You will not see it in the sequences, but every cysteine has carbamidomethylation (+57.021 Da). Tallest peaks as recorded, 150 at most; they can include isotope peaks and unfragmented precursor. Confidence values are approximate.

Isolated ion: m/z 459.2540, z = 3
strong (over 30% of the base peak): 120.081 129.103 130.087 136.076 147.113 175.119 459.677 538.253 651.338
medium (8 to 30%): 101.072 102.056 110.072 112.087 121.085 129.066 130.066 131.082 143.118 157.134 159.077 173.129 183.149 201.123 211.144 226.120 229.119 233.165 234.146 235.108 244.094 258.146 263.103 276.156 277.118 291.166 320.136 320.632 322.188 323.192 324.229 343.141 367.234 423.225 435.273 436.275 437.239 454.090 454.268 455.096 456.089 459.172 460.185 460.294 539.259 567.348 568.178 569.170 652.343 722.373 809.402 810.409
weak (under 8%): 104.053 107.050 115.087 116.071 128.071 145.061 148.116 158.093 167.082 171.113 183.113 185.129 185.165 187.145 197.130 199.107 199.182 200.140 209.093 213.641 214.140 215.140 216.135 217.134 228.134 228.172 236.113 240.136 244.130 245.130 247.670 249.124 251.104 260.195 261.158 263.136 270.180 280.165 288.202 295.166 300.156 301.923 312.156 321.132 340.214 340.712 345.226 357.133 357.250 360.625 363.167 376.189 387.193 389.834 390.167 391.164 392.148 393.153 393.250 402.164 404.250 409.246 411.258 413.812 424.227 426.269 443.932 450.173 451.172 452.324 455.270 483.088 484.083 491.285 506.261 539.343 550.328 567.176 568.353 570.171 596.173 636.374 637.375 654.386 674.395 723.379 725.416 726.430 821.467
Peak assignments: [(147.113, "y1"), (276.156, "y2"), (423.225, "y3"), (538.253, "y4"), (651.338, "y5"), (722.373, "y6"), (809.402, "y7"), (244.130, "b2"), (454.268, "b4"), (567.348, "b5"), (654.386, "b6"), (725.416, "b7"), (129.103, "y1-H2O"), (130.087, "y1-NH3"), (258.146, "y2-H2O"), (226.120, "b2-H2O"), (437.239, "b4-NH3"), (550.328, "b5-NH3"), (636.374, "b6-H2O"), (216.135, "a2"), (426.269, "a4"), (300.156, "ALD internal"), (324.229, "PLL internal"), (376.189, "LDF internal"), (392.148, "DFE internal"), (411.258, "PLLS internal"), (452.324, "KPLL internal"), (102.056, "imm. E"), (120.081, "imm. F"), (121.085, "imm. F 13C"), (148.116, "y1 13C"), (424.227, "y3 13C"), (455.270, "b4 13C"), (539.259, "y4 13C"), (568.353, "b5 13C"), (637.375, "b6-H2O 13C"), (652.343, "y5 13C"), (723.379, "y6 13C"), (810.409, "y7 13C")]
Candidate: DKPLLSALDFEK - 99%
Calculated mass: 1374.7395 Da
Mass error: +0.5 ppm
Explained intensity: 39%
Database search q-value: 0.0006
Protein match: tRNA endonuclease ANKZF1 (ANKZF1, Q9H8Y5)
Protein positions: 106-117
Taxon: Homo sapiens
Residues the ladder does not order: D1-K2, P3-L4

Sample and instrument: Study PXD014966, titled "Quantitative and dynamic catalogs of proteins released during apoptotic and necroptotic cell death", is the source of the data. Sample source (organism): Homo sapiens. Experimental condition: time: 3 h; method: label-free. Digestion: trypsin. The fragmentation method was HCD.